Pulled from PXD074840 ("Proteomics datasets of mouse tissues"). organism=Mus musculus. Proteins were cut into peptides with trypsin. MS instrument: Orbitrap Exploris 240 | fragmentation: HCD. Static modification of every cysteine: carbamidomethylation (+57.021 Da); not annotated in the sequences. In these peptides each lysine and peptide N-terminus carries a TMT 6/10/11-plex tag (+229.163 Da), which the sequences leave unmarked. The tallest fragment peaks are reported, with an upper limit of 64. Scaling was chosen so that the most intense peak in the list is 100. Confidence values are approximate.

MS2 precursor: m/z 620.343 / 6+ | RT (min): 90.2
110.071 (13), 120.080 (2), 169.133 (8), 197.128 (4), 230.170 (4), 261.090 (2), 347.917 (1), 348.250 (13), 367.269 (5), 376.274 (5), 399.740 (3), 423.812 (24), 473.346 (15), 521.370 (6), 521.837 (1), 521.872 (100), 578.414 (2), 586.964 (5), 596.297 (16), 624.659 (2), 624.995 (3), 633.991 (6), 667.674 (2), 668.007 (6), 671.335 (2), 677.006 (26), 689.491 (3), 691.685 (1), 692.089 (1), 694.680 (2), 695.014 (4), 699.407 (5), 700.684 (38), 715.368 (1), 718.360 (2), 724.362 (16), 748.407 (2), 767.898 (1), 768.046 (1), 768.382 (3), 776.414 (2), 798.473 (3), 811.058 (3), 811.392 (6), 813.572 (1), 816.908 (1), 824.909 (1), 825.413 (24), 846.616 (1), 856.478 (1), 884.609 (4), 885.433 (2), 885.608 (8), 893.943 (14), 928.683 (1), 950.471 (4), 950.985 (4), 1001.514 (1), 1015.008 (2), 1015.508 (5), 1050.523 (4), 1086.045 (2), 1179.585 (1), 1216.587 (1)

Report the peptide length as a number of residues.
It contains 26 residues.

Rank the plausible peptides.
ELFESDLDRISDHLEAAMEMIPVLKK
Est. probability: 99%

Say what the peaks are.
110.071: immonium H
120.080: immonium F
169.133: int. PV-CO
197.128: int. PV
230.170: cleaved tag
261.090: int. ME
348.250: y5^3
367.269: y2^2
376.274: y1
423.812: y3^2
473.346: y4^2
521.872: y5^2
578.414: y6^2
596.297: b13^3
633.991: b14^3
677.006: b15^3
700.684: b16^3
724.362: b17^3
748.407: b4
767.898: b11^2
768.046: b18^3
768.382: b18^3 13C
811.058: b19^3
811.392: b19^3 13C
825.413: b12^2
846.616: y3
885.433: b13-NH3^2
893.943: b13^2
950.471: b6
1015.008: b15^2
1015.508: b15^2 13C
1050.523: b16^2
1086.045: b17^2